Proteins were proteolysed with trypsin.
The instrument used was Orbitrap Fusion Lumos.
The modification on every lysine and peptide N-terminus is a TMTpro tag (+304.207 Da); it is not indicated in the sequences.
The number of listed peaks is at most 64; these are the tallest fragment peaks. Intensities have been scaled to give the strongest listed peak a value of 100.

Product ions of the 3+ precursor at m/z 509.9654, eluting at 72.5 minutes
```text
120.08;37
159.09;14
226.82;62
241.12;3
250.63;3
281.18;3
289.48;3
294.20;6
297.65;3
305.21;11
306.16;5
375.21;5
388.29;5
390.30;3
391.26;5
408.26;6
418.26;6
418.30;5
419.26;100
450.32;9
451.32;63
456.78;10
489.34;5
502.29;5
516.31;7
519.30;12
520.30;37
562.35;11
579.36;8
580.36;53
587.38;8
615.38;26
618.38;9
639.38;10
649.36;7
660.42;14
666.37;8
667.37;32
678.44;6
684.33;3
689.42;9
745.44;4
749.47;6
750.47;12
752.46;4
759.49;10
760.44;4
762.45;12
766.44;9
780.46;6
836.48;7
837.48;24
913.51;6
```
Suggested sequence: NPVFWEK - confident
Molecular formula: C61[13C]14H112N12[15N]4O17 | Error: +0.1 ppm | Share of listed intensity explained: 49% | Cleavages seen: 6 of 6 | Neutral mass: 1526.874 Da
Ion assignments:
120.08,immonium F
159.09,immonium W
305.21,whole tag
375.21,y3-NH3^2+
391.26,a1
419.26,b1
451.32,y1
516.31,b2
562.35,y2-H2O
580.36,y2
587.38,a3
615.38,b3
762.45,b4
766.44,y3
913.51,y4